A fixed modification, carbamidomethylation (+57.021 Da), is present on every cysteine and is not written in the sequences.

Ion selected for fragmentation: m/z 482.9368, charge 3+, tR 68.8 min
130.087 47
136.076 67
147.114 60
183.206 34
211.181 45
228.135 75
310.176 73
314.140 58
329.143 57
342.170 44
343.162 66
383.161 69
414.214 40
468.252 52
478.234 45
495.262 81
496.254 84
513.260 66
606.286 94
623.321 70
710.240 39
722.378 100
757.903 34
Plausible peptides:
#1 LNDVALVVQNAYK	firm
Intensity explained: 60%; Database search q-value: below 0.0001
Annotation:
130.087 47 y1-NH3
136.076 67 immonium Y
147.114 60 y1
183.206 34 ?
211.181 45 ?
228.135 75 b2
310.176 73 y2
314.140 58 ?
329.143 57 ?
342.170 44 ?
343.162 66 b3
383.161 69 ?
414.214 40 ?
468.252 52 ?
478.234 45 y4-NH3
495.262 81 y4
496.254 84 ?
513.260 66 b5
606.286 94 y5-NH3
623.321 70 y5
710.240 39 ?
722.378 100 y6
757.903 34 ?

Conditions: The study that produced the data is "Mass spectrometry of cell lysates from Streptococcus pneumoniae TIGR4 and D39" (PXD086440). The study's record names Streptococcus pneumoniae TIGR4 and Streptococcus pneumoniae D39. Sample conditions: strain: TIGR4; genotype: wild type; material: cell lysate; extract: size-exclusion fractions 4-5, >10 kDa, SDS-PAGE band. Protein cleavage by trypsin. MS/MS acquired on Q Exactive HF.